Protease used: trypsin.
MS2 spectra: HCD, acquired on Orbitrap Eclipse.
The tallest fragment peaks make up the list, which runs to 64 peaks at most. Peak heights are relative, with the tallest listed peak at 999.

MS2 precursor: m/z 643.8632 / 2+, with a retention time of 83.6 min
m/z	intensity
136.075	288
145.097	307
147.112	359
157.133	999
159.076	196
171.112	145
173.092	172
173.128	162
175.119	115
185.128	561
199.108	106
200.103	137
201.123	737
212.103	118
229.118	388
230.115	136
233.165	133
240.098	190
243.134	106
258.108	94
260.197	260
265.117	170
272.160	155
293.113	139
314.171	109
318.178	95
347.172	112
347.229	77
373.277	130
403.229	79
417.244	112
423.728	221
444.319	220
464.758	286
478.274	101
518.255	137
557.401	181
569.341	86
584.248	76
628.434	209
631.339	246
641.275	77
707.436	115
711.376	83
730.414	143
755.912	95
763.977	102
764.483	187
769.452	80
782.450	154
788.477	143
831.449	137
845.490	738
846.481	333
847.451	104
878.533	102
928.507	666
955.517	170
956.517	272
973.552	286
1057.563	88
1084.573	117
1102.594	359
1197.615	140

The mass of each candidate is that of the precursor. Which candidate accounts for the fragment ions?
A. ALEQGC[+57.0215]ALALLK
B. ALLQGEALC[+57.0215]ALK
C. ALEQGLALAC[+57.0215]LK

A, sequence ALEQGC[+57.0215]ALALLK.

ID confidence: high
Assignments:
y1+: 147.112
a2+: 157.133
b2+: 185.128
y2+: 260.197
b3+: 314.171
y3+: 373.277
y4+: 444.319
y5+: 557.401
y6+: 628.434
b6-H2O+: 641.275
y7+: 788.477
y8+: 845.490
y9-NH3+: 956.517
y9+: 973.552
y10-H2O+: 1084.573
y10+: 1102.594